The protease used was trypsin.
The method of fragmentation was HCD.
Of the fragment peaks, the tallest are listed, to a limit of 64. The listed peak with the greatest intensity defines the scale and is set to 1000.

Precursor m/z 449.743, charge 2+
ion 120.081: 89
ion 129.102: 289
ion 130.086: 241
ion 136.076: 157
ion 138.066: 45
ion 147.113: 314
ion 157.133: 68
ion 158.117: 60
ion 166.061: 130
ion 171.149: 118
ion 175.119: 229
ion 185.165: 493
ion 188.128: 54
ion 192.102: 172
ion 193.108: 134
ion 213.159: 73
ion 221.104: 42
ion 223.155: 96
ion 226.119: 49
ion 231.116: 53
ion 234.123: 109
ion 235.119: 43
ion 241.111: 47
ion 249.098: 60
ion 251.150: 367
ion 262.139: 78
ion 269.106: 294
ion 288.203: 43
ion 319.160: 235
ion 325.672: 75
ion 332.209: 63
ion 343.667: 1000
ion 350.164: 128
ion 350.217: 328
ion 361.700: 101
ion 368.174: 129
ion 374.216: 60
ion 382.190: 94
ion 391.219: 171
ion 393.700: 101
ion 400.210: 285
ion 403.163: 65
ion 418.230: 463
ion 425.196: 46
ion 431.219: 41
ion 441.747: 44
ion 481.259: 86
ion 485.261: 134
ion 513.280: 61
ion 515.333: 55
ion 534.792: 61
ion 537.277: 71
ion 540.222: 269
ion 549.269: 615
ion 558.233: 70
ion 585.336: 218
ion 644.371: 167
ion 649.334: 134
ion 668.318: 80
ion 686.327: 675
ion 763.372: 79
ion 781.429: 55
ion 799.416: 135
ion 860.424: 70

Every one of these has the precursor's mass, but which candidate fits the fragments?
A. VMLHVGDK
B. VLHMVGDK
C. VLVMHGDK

Best fit: B
In terms of matched b and y ions, the counts are 8 for A, 12 for B and 8 for C.

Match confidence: secure, 99%
Peaks accounted for: y1-H2O = 129.102, y1-NH3 = 130.086, y1 = 147.113, a2 = 185.165, b2 = 213.159, internal-LH-CO = 223.155, internal-MV = 231.116, internal-HM-CO = 241.111, internal-LH = 251.150, y2 = 262.139, internal-HM = 269.106, y3 = 319.160, b3-H2O = 332.209, y6 2+ = 343.667, b3 = 350.217, internal-HMV = 368.174, internal-LHM = 382.190, y7 2+ = 400.210, internal-MVGD = 403.163, y4 = 418.230, internal-HMVG = 425.196, b4 = 481.259, y5 = 549.269, y6-H2O = 668.318, y6 = 686.327, y7 = 799.416